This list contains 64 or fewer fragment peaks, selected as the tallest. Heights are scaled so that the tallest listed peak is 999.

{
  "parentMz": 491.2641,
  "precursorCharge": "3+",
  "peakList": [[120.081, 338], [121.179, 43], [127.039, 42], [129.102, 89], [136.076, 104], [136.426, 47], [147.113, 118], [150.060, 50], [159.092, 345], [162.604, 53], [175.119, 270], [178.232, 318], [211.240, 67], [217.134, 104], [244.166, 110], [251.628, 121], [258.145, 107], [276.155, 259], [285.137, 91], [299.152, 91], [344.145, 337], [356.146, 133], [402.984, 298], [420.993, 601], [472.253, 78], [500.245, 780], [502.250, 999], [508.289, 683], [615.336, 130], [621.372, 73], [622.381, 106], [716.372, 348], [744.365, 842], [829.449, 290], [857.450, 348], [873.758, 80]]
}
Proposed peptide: N[Deamidated]REVPFIIPEEK
How sure: probable
Close rivals: none
Mods: deamidation on N1 | Calculated monoisotopic mass: 1470.7718 Da | Precursor mass error: -0.9 ppm | Explained intensity: 54% | Bonds covered: 7 of 11 | Observed mass: 1470.770 Da | Residues whose order the peaks leave open: N1-V4, P9-E10
Annotated peaks:
imm. F 120.081
y1-H2O 129.102
y1 147.113
y4²⁺ 251.628
y2-H2O 258.145
y2 276.155
b5²⁺ 299.152
internal-PEE 356.146
a4 472.253
b4 500.245
y4 502.250
y5 615.336
a6 716.372
b6 744.365
b7 857.450

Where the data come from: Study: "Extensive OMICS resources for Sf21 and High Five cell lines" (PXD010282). The study's record names Spodoptera frugiperda and Trichoplusia ni. Sample details: strain: High Five; material: cells; extract: tryptic peptides, high pH reversed-phase prefractionated; method: MaxQuant Andromeda peak list, HCD FTMS. The protein sample was treated with trypsin for digestion. Processing: isotope clusters collapsed and converted to charge 1; other peaks left as measured.